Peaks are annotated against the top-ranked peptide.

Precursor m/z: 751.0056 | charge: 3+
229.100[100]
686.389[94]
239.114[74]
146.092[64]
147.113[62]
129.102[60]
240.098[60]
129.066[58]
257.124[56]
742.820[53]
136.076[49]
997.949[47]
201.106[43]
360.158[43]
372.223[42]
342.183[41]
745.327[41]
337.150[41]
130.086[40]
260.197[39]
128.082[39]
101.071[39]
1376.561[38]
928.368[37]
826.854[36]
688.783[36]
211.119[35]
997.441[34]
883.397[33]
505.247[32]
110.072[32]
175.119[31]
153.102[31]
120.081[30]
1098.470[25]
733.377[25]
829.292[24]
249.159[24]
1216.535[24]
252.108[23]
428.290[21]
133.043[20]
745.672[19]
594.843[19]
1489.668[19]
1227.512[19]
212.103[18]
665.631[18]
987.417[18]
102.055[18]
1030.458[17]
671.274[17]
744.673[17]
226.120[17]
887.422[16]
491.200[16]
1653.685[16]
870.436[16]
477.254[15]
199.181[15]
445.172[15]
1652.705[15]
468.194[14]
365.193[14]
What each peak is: y1 at 147.11, y2 at 260.20, y6 at 733.38, y7 at 870.44, y8 at 1030.46, y10 at 1216.54, y11 at 1376.56, y11(2+) at 688.78, y12 at 1489.67, y12(2+) at 745.33, y13 at 1652.71, y13(2+) at 826.85, y14(2+) at 883.40, y16(2+) at 997.44, b2 at 257.12, y1-H2O at 129.10, y1-NH3 at 130.09, b2-H2O at 239.11, b2-NH3 at 240.10, b3-NH3 at 337.15, b4-NH3 at 468.19, a1 at 101.07, prec-H2O(3+) at 744.67, PMI internal at 342.18, PMIY internal at 505.25, E immonium at 102.06, H immonium at 110.07, C(cam) immonium at 133.04, Y immonium at 136.08, y16(2+) 13C at 997.95
Best match: QQPMIYIC[Carbamidomethyl]GEC[Carbamidomethyl]HTENEIK via the M+1 peak
ID confidence: 0.90
Competing matches: none in contention
Mods: carbamidomethylation on C8 and carbamidomethylation on C11; Formula: C94H148N26O32S3; Protein: DNA-directed RNA polymerases I, II, and III subunit RPABC4 (POLR2K, P53803); Taxon: Homo sapiens; Precursor neutral mass: 2249.995 Da (M+1 peak)

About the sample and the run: The sample originates from Homo sapiens. Sample conditions: material: cell line; strain: A2780CP70. The protein sample was treated with trypsin for digestion. Fragmentation mode: HCD.